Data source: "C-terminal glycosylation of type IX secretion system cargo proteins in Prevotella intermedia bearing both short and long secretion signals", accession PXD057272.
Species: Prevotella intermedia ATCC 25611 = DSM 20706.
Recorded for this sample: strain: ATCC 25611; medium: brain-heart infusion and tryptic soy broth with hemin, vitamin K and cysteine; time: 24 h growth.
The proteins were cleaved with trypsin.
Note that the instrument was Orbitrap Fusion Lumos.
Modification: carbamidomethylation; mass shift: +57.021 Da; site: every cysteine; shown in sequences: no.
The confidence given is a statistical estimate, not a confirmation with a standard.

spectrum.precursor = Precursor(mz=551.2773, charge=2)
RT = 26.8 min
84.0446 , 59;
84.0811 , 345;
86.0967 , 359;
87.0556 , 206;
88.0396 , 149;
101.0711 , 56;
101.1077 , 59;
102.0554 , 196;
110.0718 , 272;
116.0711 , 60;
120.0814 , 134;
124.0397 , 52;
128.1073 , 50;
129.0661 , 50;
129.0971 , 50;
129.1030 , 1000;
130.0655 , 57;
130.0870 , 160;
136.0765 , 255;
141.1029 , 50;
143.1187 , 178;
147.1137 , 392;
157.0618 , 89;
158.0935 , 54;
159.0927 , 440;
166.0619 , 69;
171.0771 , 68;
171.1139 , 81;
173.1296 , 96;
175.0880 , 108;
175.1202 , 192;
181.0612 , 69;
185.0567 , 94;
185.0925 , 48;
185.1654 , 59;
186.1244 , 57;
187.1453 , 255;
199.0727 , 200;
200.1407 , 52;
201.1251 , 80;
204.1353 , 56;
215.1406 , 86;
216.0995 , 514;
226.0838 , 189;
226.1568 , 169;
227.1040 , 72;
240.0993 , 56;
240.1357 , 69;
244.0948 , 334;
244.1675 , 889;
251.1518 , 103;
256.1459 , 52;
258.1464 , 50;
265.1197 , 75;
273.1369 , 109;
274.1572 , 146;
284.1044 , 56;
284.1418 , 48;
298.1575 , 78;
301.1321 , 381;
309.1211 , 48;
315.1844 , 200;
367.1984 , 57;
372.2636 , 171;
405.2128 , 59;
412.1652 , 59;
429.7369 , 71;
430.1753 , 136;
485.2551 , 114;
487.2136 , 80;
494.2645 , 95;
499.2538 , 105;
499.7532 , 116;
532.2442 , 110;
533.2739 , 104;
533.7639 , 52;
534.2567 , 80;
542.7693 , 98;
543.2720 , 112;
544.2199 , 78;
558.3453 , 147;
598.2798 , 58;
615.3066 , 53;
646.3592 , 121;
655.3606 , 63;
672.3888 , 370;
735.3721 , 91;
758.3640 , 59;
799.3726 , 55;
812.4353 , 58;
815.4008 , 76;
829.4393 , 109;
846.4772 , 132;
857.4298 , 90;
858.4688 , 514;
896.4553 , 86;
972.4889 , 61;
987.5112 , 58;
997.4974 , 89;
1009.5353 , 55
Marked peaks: y(1) (147.1137); y(2) (244.1675); y(3) (372.2636); y(4) (558.3453); y(5) (672.3888); y(6) (858.4688); y(6)(2+) (429.7369); y(7) (987.5112); y(7)(2+) (494.2645); b(2) (244.0948); b(3) (430.1753); b(4) (544.2199); y(1)-18 (129.1030); y(1)-17 (130.0870); y(2)-18 (226.1568); y(5)-17 (655.3606); y(7)-18(2+) (485.2551); b(2)-18 (226.0838); b(3)-18 (412.1652); a(1) (87.0556); a(2) (216.0995); p-17(2+) (542.7693); int WNW (487.2136); int WNWK (615.3066); imm. E-18 (84.0446); imm. K-17 (84.0811); imm. K (101.1077); imm. E (102.0554); imm. W (159.0927); p-17(2+)+i (543.2720)
Suggested sequence: NEWNWKPK
Assignment confidence: 0.99
Alternatives: none in contention
Matched intensity: 51%; Backbone bonds with an ion: 7 of 7; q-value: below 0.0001; Neutral mass: 1100.540 Da; Residues the ladder does not order: none